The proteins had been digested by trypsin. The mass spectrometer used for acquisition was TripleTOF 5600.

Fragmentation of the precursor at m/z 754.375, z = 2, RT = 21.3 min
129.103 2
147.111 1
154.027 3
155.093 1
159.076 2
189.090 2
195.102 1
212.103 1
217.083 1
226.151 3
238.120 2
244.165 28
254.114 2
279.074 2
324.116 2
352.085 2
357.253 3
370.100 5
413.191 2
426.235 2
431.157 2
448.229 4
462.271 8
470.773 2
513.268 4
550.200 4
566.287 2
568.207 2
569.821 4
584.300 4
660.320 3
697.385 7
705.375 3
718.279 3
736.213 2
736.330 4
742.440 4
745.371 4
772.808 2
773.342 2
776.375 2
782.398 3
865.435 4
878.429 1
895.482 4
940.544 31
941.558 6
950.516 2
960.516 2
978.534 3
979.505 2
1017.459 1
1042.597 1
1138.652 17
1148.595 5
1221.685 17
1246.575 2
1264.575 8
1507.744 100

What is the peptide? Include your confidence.
STT[Phospho]PTPTGSGLAIPK
Conf.: 95%
Alternatives: none found

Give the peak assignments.
147.111 y1, 244.165 y2, 357.253 y3, 742.440 y8, 940.544 y10, 470.773 y10++, 1138.652 y12, 569.821 y12++, 189.090 b2, 370.100 b3, 568.207 b5, 1264.575 b13, 129.103 y1-H2O, 462.271 y10-NH3++, 1221.685 y13-H3PO4, 352.085 b3-H2O, 550.200 b5-H2O, 1246.575 b13-H2O, 705.375 precursor-H3PO4++, 745.371 precursor-H2O++, 1507.744 precursor, 159.076 int(TG), 279.074 int(T[Phospho]P), 513.268 int(PTGSGL)

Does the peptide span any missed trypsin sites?
It has none.

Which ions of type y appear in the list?
y1, y2, y3, y8, y10 and y12.

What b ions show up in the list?
b2, b3, b5 and b13.

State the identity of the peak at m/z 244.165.
Assignment for m/z 244.165: y2, i.e. the last 2 residues (PK), charge 1+.